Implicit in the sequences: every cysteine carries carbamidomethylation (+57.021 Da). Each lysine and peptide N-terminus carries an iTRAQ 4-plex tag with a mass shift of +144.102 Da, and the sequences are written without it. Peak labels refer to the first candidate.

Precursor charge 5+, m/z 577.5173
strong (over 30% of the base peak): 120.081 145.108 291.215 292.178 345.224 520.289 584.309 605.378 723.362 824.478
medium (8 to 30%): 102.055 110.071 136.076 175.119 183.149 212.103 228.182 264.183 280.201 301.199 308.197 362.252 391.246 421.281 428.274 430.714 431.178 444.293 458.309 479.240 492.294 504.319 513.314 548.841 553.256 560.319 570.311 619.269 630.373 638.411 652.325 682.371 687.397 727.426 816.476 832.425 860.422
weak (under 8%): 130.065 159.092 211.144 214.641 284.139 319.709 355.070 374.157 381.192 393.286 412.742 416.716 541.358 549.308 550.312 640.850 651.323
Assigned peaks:
y1 +R	175.119
y3 +GL	345.224
y4 +V	444.293
y5 +W	630.373
y6 +P	727.426
y7 +P	824.478
y7++	412.742
y8++ +K	548.841
y10++ +NY	687.397
b3 +TCF	553.256
b4 +V	652.325
b5 +A	723.362
b6 +H	860.422
b6++	430.714
b7++ +P	479.240
b9++ +PI	584.309
b10++ +I	640.850
b11-H2O++	682.371
a6	832.425
int(PI-CO)	183.149
int(PI)	211.144
int(PW)	284.139
int(PPI)	308.197
int(PPW)	381.192
int(PPII)	421.281
int(NYK)	550.312
Imm-E	102.055
Imm-H	110.071
Imm-F	120.081
Imm-Y	136.076
Imm-W	159.092
whole tag	145.108
Candidates:
1) TCFVAHPPIITENYKPPWVGLR (confident)
Mods: only the fixed ones
Formula: C130[13C]6H207N33[15N]2O32S
Calculated mass: 2882.5509 Da
Mass error: -0.3 ppm
Cleavages seen: 15 of 21
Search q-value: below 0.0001
Protein: Stabilizer of axonemal microtubules 1 (Saxo1, B1AXP3)
Location: 378-399
Organism: Mus musculus
Precursor neutral mass: 2882.550 Da
Order taken from the database: T1-F3, P8-I9, T11-E12, N13-Y14, G20-L21

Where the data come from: In terms of species, the sample is from Mus musculus. Conditions of this sample: material: sperm; itraq mix: Cmtm4 knockout and wild type. The proteins had been digested by trypsin. The instrument in this experiment was Q Exactive.